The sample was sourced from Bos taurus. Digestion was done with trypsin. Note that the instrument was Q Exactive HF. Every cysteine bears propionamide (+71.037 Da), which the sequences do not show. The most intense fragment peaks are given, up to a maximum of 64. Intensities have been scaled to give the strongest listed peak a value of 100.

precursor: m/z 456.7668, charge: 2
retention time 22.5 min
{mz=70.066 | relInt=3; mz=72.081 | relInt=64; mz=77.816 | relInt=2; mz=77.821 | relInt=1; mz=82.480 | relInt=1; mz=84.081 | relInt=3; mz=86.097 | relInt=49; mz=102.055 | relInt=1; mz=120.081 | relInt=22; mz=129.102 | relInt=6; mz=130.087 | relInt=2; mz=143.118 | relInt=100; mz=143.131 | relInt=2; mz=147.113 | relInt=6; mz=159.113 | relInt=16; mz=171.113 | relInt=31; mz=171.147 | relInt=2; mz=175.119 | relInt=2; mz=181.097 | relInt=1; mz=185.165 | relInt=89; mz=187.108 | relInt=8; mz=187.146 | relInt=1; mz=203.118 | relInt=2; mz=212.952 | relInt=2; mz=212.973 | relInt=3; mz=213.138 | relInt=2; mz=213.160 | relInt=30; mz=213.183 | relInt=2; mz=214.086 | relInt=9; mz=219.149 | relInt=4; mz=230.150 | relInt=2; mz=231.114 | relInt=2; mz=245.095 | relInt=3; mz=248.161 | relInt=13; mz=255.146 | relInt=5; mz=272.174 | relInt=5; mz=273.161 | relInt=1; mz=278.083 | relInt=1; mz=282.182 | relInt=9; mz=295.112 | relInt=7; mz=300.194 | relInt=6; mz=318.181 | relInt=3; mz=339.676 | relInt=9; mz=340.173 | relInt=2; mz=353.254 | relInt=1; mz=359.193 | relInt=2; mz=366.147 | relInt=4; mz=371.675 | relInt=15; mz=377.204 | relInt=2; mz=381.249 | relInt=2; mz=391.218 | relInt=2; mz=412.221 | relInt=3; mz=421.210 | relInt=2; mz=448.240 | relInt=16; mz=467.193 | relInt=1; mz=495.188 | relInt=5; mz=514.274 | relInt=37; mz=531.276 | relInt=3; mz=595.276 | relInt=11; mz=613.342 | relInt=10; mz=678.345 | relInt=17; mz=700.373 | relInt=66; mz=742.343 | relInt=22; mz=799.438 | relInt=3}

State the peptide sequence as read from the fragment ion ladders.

With a charge of 2+, the precursor at m/z 456.7668 amounts to 911.519 Da as a neutral molecule.

y ladder, read from the C-terminal end, beginning with water plus a proton (19.018):
y1 175.119: +156.101 = R
y2 272.174: +97.055 = P
y? 514.274: +242.100 = tentatively N + Q, order unknown
y? 613.342: +99.068 = V
y? 700.373: +87.031 = S
y? 799.438: +99.065 = V
Gap between the last y ion and the whole peptide (MH+): 113.09 = L/I

The b ladder begins at 1.007 (a proton) and is read from the N-terminus:
b2 213.160: +212.153 = tentatively L/I + V, order unknown
b3 300.194: +87.034 = S

The steps fix LVSV(242.100 Da)PR, where a mass stands for residues that they leave open. L stands for leucine or isoleucine, which have the same mass.

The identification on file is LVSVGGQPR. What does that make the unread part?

242.100: GGQ, 242.102 by calculation
The whole peptide comes to 911.519 Da, against 911.519 measured.

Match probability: 99%
Ion assignments:
m/z 185.165: a2
m/z 700.373: y7
m/z 72.081: imm(V)
m/z 86.097: imm(L/I)
m/z 514.274: y5
m/z 213.160: b2
m/z 159.113: internal-VS-28
m/z 613.342: y6
m/z 282.182: b3-18
m/z 187.108: internal-VS
m/z 300.194: b3
m/z 255.146: y2-17
m/z 272.174: y2
m/z 70.066: imm(P)
m/z 799.438: y8
m/z 391.218: y8-18^2
m/z 381.249: b4-18
m/z 175.119: y1
Likely interfering peptide: AVFM(ox)AETK/2 at m/z 456.73, with y1 147.113, b2 171.113, y2 248.161, b3 318.181, y3 377.204, y4 448.240, y5 595.276, y6 742.343